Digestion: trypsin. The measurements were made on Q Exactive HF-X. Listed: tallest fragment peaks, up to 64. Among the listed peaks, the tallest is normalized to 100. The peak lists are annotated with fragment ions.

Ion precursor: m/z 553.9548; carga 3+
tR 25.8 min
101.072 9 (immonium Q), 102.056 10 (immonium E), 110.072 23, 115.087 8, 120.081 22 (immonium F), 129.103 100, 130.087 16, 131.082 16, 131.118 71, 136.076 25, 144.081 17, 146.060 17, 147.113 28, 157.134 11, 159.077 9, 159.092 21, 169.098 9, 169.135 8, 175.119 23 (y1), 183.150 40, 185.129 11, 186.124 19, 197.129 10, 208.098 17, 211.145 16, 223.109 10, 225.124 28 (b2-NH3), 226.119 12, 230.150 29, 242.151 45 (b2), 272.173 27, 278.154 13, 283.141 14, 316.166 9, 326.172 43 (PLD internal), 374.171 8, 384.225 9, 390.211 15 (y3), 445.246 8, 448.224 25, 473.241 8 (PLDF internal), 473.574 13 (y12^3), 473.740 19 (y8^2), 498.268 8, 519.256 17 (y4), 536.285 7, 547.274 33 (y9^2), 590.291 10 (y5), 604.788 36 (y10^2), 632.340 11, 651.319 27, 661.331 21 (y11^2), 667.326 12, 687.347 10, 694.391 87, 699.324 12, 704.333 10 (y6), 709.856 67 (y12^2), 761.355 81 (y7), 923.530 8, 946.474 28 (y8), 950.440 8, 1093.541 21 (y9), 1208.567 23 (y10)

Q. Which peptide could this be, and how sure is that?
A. LQPLDFK[Carbamidomethyl]GNAEQSR - 0.90